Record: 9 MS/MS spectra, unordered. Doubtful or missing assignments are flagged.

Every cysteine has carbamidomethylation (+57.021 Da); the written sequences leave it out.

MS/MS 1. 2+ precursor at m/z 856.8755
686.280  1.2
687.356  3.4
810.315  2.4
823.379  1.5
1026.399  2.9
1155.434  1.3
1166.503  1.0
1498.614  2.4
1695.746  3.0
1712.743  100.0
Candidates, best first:
- LTEK[hydroxyisobutyryl]ESECTDVCR (confidence 40%)
Interpreted peaks:
| m/z | ion |
|---|---|
| 687.356 | b5 |
| 810.315 | y6 |
| 1026.399 | y8 |
| 1155.434 | y9 |
| 1498.614 | y11 |
| 1712.743 | prec |

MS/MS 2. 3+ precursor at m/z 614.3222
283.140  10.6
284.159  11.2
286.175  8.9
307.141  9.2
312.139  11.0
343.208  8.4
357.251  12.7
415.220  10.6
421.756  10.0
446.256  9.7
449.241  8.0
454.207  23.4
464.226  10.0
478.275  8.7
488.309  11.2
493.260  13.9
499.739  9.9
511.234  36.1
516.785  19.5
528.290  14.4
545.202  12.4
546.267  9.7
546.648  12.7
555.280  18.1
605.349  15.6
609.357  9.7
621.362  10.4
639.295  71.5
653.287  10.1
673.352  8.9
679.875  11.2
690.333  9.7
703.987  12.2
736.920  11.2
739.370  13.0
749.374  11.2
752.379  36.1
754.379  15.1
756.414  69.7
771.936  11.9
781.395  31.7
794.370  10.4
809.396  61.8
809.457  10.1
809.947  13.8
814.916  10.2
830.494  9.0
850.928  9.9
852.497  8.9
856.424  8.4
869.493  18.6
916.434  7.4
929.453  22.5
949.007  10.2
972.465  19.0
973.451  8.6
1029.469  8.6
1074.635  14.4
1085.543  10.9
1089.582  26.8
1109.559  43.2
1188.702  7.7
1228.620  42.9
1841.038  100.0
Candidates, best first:
- LVEEAK[hydroxyisobutyryl]LYGIQGFCK (confidence 85%)
Mods: hydroxyisobutyrylation on K6 | Error: +0.4 ppm | Intensity explained: 37% | Source protein: GrpE protein homolog 1, mitochondrial (Grpel1, Q99LP6) | Order not fixed by the main ion series: L1-V2, E3-K6, C14-K15
Interpreted peaks:
| m/z | ion |
|---|---|
| 307.141 | y2 |
| 415.220 | int(EAK[hydroxyisobutyryl]) |
| 454.207 | y3 |
| 511.234 | y4 |
| 516.785 | b8++ |
| 639.295 | y5 |
| 752.379 | y6 |
| 756.414 | b6 |
| 809.396 | y7 |
| 814.916 | y13++ |
| 869.493 | b7 |
| 972.465 | y8 |
| 1085.543 | y9 |
| 1089.582 | b9 |

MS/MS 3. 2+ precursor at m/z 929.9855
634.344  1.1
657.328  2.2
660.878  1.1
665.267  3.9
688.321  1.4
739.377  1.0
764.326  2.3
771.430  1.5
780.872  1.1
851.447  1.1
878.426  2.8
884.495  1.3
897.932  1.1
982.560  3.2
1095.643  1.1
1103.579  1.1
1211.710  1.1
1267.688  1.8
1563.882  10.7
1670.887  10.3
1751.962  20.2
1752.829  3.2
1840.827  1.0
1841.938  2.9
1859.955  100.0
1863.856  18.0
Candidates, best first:
- TSPQQK[hydroxyisobutyryl]LVIVESCQR (confidence 35%)
Interpreted peaks:
| m/z | ion |
|---|---|
| 739.377 | b6-NH3 |
| 851.447 | b7-H2O |
| 1103.579 | y9 |
| 1670.887 | y13 |

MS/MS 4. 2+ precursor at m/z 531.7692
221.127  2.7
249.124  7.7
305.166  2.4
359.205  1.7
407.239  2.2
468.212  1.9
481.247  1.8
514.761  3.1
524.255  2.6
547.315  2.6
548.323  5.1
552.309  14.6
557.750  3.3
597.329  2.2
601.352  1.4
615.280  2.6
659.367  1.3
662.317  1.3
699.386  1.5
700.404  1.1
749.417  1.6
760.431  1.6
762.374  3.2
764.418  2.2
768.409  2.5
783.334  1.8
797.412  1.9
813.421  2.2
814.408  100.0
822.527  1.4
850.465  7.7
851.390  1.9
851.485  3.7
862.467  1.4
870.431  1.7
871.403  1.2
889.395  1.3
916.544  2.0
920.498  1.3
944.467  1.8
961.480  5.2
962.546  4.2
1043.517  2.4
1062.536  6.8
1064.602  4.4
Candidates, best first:
- TFDFYK[hydroxyisobutyryl]R (confidence 90%)
Mods: hydroxyisobutyrylation on K6 | Error: +5.3 ppm | Intensity explained: 60% | Source protein: Large ribosomal subunit protein mL38 (Mrpl38, Q8K2M0) | Order not fixed by the main ion series: Y5-R7
Interpreted peaks:
| m/z | ion |
|---|---|
| 221.127 | a2 |
| 249.124 | b2 |
| 481.247 | y6++ |
| 552.309 | y3 |
| 699.386 | y4 |
| 814.408 | y5 |
| 871.403 | b6-NH3 |
| 944.467 | y6-NH3 |
| 961.480 | y6 |

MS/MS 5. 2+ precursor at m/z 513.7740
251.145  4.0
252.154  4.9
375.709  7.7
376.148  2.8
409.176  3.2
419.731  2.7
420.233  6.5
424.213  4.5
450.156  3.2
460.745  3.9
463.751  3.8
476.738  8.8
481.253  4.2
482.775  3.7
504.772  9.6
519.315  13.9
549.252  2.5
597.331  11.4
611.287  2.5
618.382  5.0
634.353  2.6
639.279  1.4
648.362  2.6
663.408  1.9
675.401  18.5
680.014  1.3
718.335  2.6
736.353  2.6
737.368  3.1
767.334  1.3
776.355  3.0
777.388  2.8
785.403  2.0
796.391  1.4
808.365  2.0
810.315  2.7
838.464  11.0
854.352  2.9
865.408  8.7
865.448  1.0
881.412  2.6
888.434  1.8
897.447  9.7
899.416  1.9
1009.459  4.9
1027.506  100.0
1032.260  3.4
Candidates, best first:
- STYGVTK[hydroxyisobutyryl]GK (confidence 45%)
- STYGVTKGK[hydroxyisobutyryl] (confidence 45%)
Source protein: Heterogeneous nuclear ribonucleoprotein U-like protein 2 (Hnrnpul2, Q00PI9)
Interpreted peaks for the leading candidate:
| m/z | ion |
|---|---|
| 409.176 | b4 |
| 419.731 | y7++ |
| 504.772 | prec-H2O++ |
| 519.315 | y4 |
| 618.382 | y5 |
| 675.401 | y6 |
| 838.464 | y7 |

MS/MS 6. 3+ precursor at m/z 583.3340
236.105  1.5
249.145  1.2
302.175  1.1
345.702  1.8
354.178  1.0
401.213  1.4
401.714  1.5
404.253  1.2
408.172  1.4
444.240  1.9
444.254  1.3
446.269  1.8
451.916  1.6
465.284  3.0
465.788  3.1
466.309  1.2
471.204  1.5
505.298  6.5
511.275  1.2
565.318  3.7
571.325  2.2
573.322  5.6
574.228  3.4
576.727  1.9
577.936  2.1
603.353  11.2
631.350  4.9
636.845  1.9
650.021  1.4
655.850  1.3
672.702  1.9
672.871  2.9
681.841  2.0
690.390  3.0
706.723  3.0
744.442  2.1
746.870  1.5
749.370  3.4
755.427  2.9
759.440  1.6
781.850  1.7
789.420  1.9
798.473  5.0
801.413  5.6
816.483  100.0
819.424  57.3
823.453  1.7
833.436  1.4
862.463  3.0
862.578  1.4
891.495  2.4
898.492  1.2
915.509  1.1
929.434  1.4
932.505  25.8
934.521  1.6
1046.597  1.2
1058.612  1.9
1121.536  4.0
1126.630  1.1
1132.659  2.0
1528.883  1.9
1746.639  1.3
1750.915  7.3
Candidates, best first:
- KVEFVSELPK[hydroxyisobutyryl]TVTGK (confidence 40%)
Interpreted peaks:
| m/z | ion |
|---|---|
| 302.175 | b5++ |
| 401.213 | b7-H2O++ |
| 401.714 | b7-H2O++ isotope |
| 404.253 | y4 |
| 465.284 | y8++ |
| 465.788 | y8++ isotope |
| 505.298 | y5 |
| 573.322 | y10++ |
| 603.353 | b5 |
| 672.871 | b11++ |
| 690.390 | b6 |
| 798.473 | y7-H2O |
| 801.413 | b7-H2O |
| 816.483 | y7 |
| 819.424 | b7 |
| 932.505 | b8 |
| 1058.612 | y9 |

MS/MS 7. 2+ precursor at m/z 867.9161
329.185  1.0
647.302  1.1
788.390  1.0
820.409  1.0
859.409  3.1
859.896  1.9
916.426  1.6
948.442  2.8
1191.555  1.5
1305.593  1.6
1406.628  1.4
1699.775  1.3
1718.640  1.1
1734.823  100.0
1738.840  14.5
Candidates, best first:
- NK[hydroxyisobutyryl]TEDLEATSEHFK (confidence 40%)
Interpreted peaks:
| m/z | ion |
|---|---|
| 329.185 | b2 |
| 647.302 | y5 |
| 859.409 | prec-NH3++ |
| 916.426 | b7 |
| 948.442 | y8 |
| 1305.593 | y11 |
| 1406.628 | y12 |
| 1734.823 | prec |

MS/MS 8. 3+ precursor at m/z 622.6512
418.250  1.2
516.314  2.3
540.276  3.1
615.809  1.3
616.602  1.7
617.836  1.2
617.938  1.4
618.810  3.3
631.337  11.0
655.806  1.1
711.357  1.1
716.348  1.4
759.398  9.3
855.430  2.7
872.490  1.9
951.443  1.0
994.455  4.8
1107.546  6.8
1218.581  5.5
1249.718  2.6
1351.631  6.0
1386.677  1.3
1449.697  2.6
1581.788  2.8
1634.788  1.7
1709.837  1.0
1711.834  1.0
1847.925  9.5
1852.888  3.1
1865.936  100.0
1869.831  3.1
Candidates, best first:
- GVQK[hydroxyisobutyryl]HQDDLQDVIER (confidence 85%)
Mods: hydroxyisobutyrylation on K4 | Error: +2.1 ppm | Intensity explained: 78% | Source protein: Deoxyribonuclease TATDN1 (Tatdn1, Q6P8M1) | Order not fixed by the main ion series: G1-V2, K4-H5, Q6-D8, I13-R15
Interpreted peaks:
| m/z | ion |
|---|---|
| 516.314 | y4 |
| 615.809 | y10++ |
| 631.337 | y5 |
| 716.348 | b12-H2O++ |
| 759.398 | y6 |
| 855.430 | y13++ |
| 872.490 | y7 |
| 994.455 | b8 |
| 1107.546 | b9 |
| 1218.581 | b10-NH3 |
| 1449.697 | b12 |
| 1581.788 | y12 |
| 1709.837 | y13 |
| 1865.936 | prec |

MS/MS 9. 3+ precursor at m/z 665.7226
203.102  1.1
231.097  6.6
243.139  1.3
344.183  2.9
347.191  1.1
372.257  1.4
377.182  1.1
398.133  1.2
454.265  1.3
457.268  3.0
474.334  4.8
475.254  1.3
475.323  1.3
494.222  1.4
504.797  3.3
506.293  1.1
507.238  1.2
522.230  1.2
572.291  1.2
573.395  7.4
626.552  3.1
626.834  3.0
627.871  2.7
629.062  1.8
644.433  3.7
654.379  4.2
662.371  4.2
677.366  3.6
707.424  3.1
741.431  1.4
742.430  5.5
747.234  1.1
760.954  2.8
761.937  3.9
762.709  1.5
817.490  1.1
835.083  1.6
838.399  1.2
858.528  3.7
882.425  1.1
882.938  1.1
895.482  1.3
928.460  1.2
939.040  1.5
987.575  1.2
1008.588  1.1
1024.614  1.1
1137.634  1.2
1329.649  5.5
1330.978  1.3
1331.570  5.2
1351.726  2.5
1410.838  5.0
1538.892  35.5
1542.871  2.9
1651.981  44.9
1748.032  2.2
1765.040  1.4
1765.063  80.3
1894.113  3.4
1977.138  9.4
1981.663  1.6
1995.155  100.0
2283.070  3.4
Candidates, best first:
- TELLQRPGIEDVAVLK[hydroxyisobutyryl]K (confidence 85%)
Mods: hydroxyisobutyrylation on K16 | Error: +2.4 ppm | Intensity explained: 79% | Source protein: Early endosome antigen 1 (Eea1, Q8BL66) | Order not fixed by the main ion series: P7-I9, L15-K17
Interpreted peaks:
| m/z | ion |
|---|---|
| 203.102 | a2 |
| 231.097 | b2 |
| 344.183 | b3 |
| 372.257 | y6++ |
| 457.268 | b4 |
| 474.334 | y3 |
| 504.797 | b9++ |
| 573.395 | y4 |
| 626.834 | b11++ |
| 627.871 | y11++ |
| 644.433 | y5 |
| 741.431 | b6 |
| 760.954 | y13-H2O++ |
| 817.490 | y14-H2O++ |
| 858.528 | y7 |
| 939.040 | y16-NH3++ |
| 987.575 | y8 |
| 1008.588 | b9 |
| 1137.634 | b10 |
| 1351.726 | b12 |
| 1410.838 | y12 |
| 1538.892 | y13 |
| 1651.981 | y14 |
| 1748.032 | y15-NH3 |
| 1765.063 | y15 |
| 1894.113 | y16 |
| 1995.155 | prec |

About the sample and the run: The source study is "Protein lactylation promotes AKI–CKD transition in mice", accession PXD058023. Taxon: Mus musculus. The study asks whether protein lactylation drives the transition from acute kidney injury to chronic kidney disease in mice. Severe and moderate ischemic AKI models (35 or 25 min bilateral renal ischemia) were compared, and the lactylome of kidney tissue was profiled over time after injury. Proteins were digested with trypsin. Spectrometer: timsTOF Pro. Where isotope peaks gave a fragment's charge, it was converted to its singly charged m/z.